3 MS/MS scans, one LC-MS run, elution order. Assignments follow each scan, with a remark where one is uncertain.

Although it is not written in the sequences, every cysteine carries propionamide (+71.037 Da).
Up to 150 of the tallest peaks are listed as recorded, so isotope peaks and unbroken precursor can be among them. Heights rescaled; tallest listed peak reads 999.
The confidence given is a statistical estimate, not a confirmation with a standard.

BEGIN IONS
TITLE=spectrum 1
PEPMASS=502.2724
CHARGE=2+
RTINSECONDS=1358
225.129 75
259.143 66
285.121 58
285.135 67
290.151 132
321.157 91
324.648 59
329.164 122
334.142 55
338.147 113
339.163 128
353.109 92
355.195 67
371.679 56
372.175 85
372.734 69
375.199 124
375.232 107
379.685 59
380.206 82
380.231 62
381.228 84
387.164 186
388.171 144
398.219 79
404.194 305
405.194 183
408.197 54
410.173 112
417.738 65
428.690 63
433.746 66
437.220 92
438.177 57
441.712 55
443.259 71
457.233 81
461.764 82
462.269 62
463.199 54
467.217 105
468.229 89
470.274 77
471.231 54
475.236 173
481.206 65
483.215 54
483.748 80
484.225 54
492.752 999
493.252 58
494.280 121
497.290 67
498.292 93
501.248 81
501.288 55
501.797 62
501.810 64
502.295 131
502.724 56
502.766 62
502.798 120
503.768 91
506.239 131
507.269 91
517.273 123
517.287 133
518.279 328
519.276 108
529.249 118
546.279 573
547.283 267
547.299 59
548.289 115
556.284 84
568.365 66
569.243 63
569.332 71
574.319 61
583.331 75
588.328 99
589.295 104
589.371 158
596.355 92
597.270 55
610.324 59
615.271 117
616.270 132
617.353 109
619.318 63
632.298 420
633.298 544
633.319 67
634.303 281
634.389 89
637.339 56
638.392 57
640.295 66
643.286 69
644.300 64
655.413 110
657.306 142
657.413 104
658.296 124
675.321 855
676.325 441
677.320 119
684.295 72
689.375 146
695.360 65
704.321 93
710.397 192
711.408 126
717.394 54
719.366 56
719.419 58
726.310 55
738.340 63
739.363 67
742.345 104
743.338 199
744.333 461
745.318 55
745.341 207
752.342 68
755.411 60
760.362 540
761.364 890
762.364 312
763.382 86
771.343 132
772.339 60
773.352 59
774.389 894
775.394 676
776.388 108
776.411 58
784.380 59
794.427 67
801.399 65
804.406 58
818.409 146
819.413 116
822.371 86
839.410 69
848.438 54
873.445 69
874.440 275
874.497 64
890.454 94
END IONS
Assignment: HFLVVNM(ox)K (likely, 65%)
Labelled peaks: y3 at 408.20; y4 at 507.27; y6 at 719.42; y7^2+ at 433.75; b2 at 285.14; b3 at 398.22; b4 at 497.29; b5 at 596.36; b6 at 710.40; y4-CH4SO at 443.26; y5-NH3 at 589.30; y6-CH4SO at 655.41; b3-H2O at 380.21; b7-H2O at 839.41; a5 at 568.37; prec-CH4SO^2+ at 470.27

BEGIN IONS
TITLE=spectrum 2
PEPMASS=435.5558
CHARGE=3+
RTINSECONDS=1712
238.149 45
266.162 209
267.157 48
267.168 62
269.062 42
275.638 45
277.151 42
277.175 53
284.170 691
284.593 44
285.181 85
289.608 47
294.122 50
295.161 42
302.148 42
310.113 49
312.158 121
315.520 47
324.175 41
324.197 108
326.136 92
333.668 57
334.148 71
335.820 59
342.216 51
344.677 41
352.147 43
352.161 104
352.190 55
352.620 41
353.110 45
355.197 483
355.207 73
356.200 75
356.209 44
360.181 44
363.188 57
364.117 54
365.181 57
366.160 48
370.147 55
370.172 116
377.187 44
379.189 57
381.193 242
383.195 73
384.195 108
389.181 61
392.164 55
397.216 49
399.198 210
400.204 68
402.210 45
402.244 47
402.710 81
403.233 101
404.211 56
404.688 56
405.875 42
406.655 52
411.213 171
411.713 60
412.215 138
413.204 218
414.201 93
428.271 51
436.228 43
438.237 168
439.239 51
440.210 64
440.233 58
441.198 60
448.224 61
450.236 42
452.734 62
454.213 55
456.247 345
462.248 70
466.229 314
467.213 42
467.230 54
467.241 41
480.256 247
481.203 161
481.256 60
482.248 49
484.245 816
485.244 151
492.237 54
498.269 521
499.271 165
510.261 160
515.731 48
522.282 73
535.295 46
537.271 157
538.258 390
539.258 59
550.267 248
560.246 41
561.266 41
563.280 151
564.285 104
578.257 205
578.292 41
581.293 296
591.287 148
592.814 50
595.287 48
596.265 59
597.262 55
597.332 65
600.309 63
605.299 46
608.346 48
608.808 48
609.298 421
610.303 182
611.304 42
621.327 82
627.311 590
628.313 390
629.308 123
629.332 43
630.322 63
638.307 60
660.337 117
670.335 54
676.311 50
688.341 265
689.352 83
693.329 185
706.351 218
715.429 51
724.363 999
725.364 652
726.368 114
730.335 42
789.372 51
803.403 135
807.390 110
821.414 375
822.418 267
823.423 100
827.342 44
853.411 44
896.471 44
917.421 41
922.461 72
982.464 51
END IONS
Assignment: ADT(-h2o)LTPPEVDHK (toss-up, 45%) / AD(-h2o)TLTPPEVDHK (long shot, 30%) / ADTLT(-h2o)PPEVDHK (long shot, 10%)
The site of the modification is ambiguous.
Labelled peaks under the best match: y2 at 284.17; y3 at 399.20; y4 at 498.27; y5 at 627.31; y6 at 724.36; y7 at 821.41; y7^2+ at 411.21; y8 at 922.46; b4 at 383.20; b5 at 484.25; b6 at 581.29; b8 at 807.39; y2-H2O at 266.16; y3-H2O at 381.19; y4-H2O at 480.26; y5-H2O at 609.30; y6-H2O at 706.35; y7-H2O at 803.40; y7-H2O^2+ at 402.21; y8-H2O^2+ at 452.73; b4-H2O at 365.18; b5-H2O at 466.23; b6-H2O at 563.28; b7-H2O at 660.34; b8-H2O at 789.37; a4 at 355.20; a5 at 456.25; internal DT(-h2o)L at 312.16; internal VDH at 352.16; internal DT(-h2o)LT at 413.20; internal PEVD at 441.20; internal EVDH at 481.20; internal PEVDH at 578.26; y2-H2O M+1 at 267.17; a4 M+1 at 356.20; y3 M+1 at 400.20; y7^2+ M+1 at 411.71; b5-H2O M+1 at 467.23; y4-H2O M+1 at 481.26; b5 M+1 at 485.24; y4 M+1 at 499.27; b6-H2O M+1 at 564.29; y5-H2O M+1 at 610.30; y5-H2O M+2 at 611.30; y5 M+1 at 628.31; y6 M+1 at 725.36; y6 M+2 at 726.37; y7 M+1 at 822.42; y7 M+2 at 823.42

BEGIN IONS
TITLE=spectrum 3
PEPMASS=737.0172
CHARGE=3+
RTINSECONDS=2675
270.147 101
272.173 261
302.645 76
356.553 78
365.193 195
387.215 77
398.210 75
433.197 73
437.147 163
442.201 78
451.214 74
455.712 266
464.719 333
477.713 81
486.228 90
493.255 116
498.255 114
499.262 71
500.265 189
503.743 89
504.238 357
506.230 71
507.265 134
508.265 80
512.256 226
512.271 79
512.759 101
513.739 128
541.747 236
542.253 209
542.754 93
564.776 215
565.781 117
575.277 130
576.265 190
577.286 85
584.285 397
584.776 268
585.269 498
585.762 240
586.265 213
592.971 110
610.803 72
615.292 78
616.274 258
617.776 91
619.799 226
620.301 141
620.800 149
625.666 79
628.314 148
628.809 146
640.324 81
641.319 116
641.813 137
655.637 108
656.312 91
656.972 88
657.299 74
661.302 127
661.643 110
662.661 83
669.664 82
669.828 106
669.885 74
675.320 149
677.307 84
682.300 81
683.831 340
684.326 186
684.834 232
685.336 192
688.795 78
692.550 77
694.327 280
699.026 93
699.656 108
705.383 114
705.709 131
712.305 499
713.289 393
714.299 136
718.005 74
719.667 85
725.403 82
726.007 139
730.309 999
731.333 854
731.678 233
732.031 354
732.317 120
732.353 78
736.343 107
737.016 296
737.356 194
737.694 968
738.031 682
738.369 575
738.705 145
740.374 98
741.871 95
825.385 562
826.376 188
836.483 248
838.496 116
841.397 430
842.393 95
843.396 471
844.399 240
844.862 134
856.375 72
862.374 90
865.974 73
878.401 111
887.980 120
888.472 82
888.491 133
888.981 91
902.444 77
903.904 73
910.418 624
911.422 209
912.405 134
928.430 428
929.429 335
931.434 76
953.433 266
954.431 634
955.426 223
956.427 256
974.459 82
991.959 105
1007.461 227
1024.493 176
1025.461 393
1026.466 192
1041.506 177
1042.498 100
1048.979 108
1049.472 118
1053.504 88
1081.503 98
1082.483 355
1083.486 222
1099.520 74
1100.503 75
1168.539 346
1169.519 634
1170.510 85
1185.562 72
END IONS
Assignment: NLHQSNFSLS(-h2o)GAQIDDNNPR (likely, 65%)
Labelled peaks: y2 at 272.17; y4 at 500.27; y5 at 615.29; y6 at 730.31; y7 at 843.40; y8^2+ at 486.23; y10 at 1099.52; y11 at 1168.54; y11^2+ at 584.78; y12^2+ at 641.32; b3 at 365.19; b4 at 493.26; b6 at 694.33; b7 at 841.40; b8 at 928.43; b8^2+ at 464.72; b9 at 1041.51; b11^2+ at 584.29; b12^2+ at 619.80; b13^2+ at 683.83; b14^2+ at 740.37; b17^2+ at 912.41; y6-H2O at 712.31; y6-NH3 at 713.29; y7-H2O at 825.39; y7-NH3 at 826.38; y8-H2O at 953.43; y8-NH3 at 954.43; y8-NH3^2+ at 477.71; y9-NH3 at 1025.46; y10-H2O at 1081.50; y10-NH3 at 1082.48; y10-NH3^2+ at 541.75; y11-NH3^2+ at 576.27; b6-NH3 at 677.31; b8-H2O at 910.42; b8-H2O^2+ at 455.71; b9-NH3 at 1024.49; b9-H2O^2+ at 512.26; b11-H2O^2+ at 575.28; b12-H2O^2+ at 610.80; b13-NH3^2+ at 675.32; b17-NH3^2+ at 903.90; prec-NH3^3+ at 731.33; prec^3+ at 737.02; internal SLS(-h2o) at 270.15; b9-H2O^2+ M+1 at 512.76; y10-NH3^2+ M+1 at 542.25; y10-NH3^2+ M+2 at 542.75; b12^2+ M+1 at 620.30; b12^2+ M+2 at 620.80; y6-NH3 M+1 at 714.30; prec^3+ M+1 at 737.36; y7 M+1 at 844.40; b8-H2O M+1 at 911.42; b8 M+1 at 929.43; y8-NH3 M+1 at 955.43; y8-NH3 M+2 at 956.43; y9-NH3 M+1 at 1026.47; y10-NH3 M+1 at 1083.49

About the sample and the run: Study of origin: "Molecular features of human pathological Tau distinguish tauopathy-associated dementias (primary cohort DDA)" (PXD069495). The material is from Homo sapiens. Conditions of this sample: material: cerebral cortex; clinical group: chronic traumatic encephalopathy; extract: sarkosyl-insoluble fraction. The proteins underwent trypsin digestion. The instrument in this experiment was timsTOF Pro.